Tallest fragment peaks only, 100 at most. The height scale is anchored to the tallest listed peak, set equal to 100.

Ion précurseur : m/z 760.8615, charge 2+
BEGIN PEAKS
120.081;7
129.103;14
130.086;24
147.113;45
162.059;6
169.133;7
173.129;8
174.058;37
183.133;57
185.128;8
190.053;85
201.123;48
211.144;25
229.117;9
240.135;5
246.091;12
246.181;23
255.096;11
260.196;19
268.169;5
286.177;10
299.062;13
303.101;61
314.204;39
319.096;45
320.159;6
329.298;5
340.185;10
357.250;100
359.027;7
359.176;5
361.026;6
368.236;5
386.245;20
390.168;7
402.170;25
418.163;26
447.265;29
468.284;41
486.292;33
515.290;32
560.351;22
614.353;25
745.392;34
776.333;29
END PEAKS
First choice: [Acetyl]-MEVM[Oxidation]NLMEQPIK (confidence 0.90); alternatively [Acetyl]-M[Oxidation]EVMNLMEQPIK (confidence 0.05)
Same sequence; the site is what is uncertain.
Mods: acetylation on the N-terminus and oxidation on M4; Calculated mass: 1519.7085 Da; Matched intensity: 50%; Cleavages seen: 8 of 11; Protein match: Junction plakoglobin (JUP, P14923); Protein positions: 1-12; Species: Homo sapiens; Neutral mass: 1519.708 Da; Residues the ladder does not order: M4-L6, E8-Q9
Fragment ions, taking the likeliest candidate: 129.103 = y1-H2O | 130.086 = y1-NH3 | 147.113 = y1 | 174.058 = b1 | 201.123 = EV-CO internal | 211.144 = PI internal | 229.117 = EV internal | 260.196 = y2 | 303.101 = b2 | 357.250 = y3 | 359.176 = NLM internal | 402.170 = b3 | 468.284 = y4-NH3 | 614.353 = y5 | 745.392 = y6 | 776.333 = b6

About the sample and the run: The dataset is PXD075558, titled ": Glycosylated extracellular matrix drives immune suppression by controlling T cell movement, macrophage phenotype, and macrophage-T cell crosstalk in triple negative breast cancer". Sample origin: Homo sapiens. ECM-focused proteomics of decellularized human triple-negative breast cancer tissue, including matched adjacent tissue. Proteolysis was carried out with trypsin. Instrument of acquisition: Q Exactive.